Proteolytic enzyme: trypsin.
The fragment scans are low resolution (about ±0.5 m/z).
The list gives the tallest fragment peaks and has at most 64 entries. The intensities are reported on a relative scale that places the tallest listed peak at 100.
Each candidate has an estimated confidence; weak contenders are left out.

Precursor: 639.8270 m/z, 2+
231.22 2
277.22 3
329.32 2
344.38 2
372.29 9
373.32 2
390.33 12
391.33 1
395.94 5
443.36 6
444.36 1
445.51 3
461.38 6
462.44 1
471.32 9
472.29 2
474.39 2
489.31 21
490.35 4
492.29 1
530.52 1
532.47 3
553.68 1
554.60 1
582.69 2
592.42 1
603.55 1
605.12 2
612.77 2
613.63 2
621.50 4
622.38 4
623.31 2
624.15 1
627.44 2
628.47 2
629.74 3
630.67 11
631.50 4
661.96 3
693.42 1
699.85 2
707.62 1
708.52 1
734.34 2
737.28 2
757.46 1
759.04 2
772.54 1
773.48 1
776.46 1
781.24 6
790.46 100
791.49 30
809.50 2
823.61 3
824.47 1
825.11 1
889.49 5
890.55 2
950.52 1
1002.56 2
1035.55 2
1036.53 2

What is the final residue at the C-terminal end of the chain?
Residue: arginine (R).

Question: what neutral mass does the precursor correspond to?
Multiplying (m/z − 1.00728) by 2 gives a neutral mass of 1277.639 Da.

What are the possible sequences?
EFLVPSNYPGR, near certain, 99%

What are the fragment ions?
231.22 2 unknown
277.22 3 b2
329.32 2 unknown
344.38 2 unknown
372.29 9 b3-H2O
373.32 2 b3-H2O iso1
390.33 12 b3
391.33 1 b3 iso1
395.94 5 y7++
443.36 6 unknown
444.36 1 unknown
445.51 3 y8++
461.38 6 a4
462.44 1 unknown
471.32 9 b4-H2O
472.29 2 b4-H2O iso1
474.39 2 unknown
489.31 21 b4
490.35 4 b4 iso1
492.29 1 unknown
530.52 1 unknown
532.47 3 unknown
553.68 1 unknown
554.60 1 unknown
582.69 2 unknown
592.42 1 unknown
603.55 1 unknown
605.12 2 unknown
612.77 2 unknown
613.63 2 unknown
621.50 4 unknown
622.38 4 unknown
623.31 2 unknown
624.15 1 unknown
627.44 2 unknown
628.47 2 unknown
629.74 3 unknown
630.67 11 p-H2O++
631.50 4 unknown
661.96 3 unknown
693.42 1 unknown
699.85 2 unknown
707.62 1 unknown
708.52 1 unknown
734.34 2 unknown
737.28 2 unknown
757.46 1 unknown
759.04 2 unknown
772.54 1 unknown
773.48 1 unknown
776.46 1 unknown
781.24 6 unknown
790.46 100 y7
791.49 30 y7 iso1
809.50 2 unknown
823.61 3 unknown
824.47 1 unknown
825.11 1 unknown
889.49 5 y8
890.55 2 y8 iso1
950.52 1 unknown
1002.56 2 y9
1035.55 2 unknown
1036.53 2 unknown